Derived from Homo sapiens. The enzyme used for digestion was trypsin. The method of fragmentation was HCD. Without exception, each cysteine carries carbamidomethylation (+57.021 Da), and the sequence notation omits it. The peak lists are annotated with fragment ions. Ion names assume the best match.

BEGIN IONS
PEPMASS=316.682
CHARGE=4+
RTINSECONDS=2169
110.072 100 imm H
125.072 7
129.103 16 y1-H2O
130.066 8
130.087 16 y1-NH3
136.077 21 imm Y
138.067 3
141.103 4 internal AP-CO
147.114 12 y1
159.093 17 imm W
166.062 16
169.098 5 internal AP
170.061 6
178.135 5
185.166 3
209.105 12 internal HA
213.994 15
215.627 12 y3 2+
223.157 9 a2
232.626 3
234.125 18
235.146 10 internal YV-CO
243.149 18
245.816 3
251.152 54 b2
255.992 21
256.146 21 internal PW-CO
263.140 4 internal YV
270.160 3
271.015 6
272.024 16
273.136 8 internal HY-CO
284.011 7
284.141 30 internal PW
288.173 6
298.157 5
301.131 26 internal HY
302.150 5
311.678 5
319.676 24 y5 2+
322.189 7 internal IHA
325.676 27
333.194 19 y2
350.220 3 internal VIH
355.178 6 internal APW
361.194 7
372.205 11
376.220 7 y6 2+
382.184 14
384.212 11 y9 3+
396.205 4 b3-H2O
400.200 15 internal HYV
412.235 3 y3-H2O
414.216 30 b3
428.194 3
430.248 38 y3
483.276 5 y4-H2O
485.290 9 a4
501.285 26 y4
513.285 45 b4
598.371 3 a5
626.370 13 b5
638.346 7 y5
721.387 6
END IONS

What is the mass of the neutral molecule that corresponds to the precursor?
Result 1262.699 Da; calc: (m/z − 1.00728) × 4.

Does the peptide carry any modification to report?
No, nothing to report.

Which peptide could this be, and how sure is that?
- IHYVIHAPWK (prob. 99%)

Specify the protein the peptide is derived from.
Probable inactive ribonuclease-like protein 13 (RNASE13, Q5GAN3), residues 71 to 80.